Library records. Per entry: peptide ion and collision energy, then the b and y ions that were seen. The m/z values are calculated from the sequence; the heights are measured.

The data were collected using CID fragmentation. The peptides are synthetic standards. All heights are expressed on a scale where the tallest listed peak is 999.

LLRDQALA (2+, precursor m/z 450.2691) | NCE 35
203.139	90	y2
227.175	20	b2
337.185	10	y6²⁺
349.203	170	b6²⁺
383.277	140	b3
393.727	50	y7²⁺
405.745	999	b7²⁺
498.303	50	b4
626.362	40	b5
673.363	70	y6
697.399	410	b6
810.483	40	b7

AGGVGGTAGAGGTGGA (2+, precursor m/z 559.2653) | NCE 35
186.087	45	b3
204.098	121	y3
285.156	227	b4
305.146	91	y4
342.177	136	b5
362.167	166	y5
399.199	136	b6
419.188	999	y6
490.226	287	y7
500.246	469	b7
547.247	787	y8
571.283	333	b8
618.284	590	y9
628.305	212	b9
699.342	923	b10
719.332	197	y10
756.363	257	b11
776.353	227	y11
813.385	151	b12
833.375	590	y12
914.433	424	b13
932.443	45	y13
971.454	287	b14
989.465	15	y14
1028.476	91	b15

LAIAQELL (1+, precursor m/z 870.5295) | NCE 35
369.250	10	b4
497.308	70	b5
502.287	40	y4
573.324	60	y5
626.351	430	b6
686.408	80	y6
739.435	999	b7
757.445	70	y7

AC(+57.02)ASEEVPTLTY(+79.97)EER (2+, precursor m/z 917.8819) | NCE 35
390.144	10	b4
433.204	10	y3
519.187	20	b5
648.229	30	b6
658.792	30	y10²⁺
676.234	60	y4
747.298	280	b7
777.281	80	y5
802.348	30	y13²⁺
844.351	30	b8
882.363	30	y14²⁺
890.366	70	y6
945.398	20	b9
991.413	20	y7
1058.482	50	b10
1088.466	999	y8
1159.530	20	b11
1187.534	150	y9
1316.577	40	y10
1445.620	20	y11
1532.652	20	y12
1603.689	10	y13
1660.645	10	b14

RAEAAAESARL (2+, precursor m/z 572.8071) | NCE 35
228.146	77	b2
357.188	230	b3
446.272	768	y4
499.262	230	b5
507.260	692	b10²⁺
699.342	999	b7
717.389	154	y7
786.374	154	b8
788.426	461	y8
857.411	307	b9
917.469	154	y9
988.506	230	y10

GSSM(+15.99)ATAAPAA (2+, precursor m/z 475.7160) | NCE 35
161.092	73	y2
258.145	902	y3
329.182	731	y4
379.128	98	b4
400.219	560	y5
450.165	268	b5
501.267	244	y6
551.213	512	b6
572.304	146	y7
622.250	780	b7
693.287	999	b8
719.339	49	y8
790.340	195	b9
861.377	146	b10

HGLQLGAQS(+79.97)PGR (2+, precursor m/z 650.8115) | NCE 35
195.088	110	b2
232.140	20	y2
303.672	10	b6²⁺
308.172	200	b3
329.193	999	y3
376.658	10	y7²⁺
403.219	10	b8²⁺
433.200	10	y8²⁺
436.230	280	b4
486.719	20	b9²⁺
496.192	110	y4
497.229	30	y9²⁺
535.245	30	b10²⁺
549.314	490	b5
553.771	20	y10²⁺
563.756	30	b11²⁺
582.282	50	y11²⁺
606.336	260	b6
624.250	50	y5
677.373	140	b7
695.287	90	y6
752.309	330	y7
805.432	240	b8
865.393	220	y8
972.430	40	b9
993.451	10	y9
1106.535	150	y10
1126.504	70	b11
1163.557	170	y11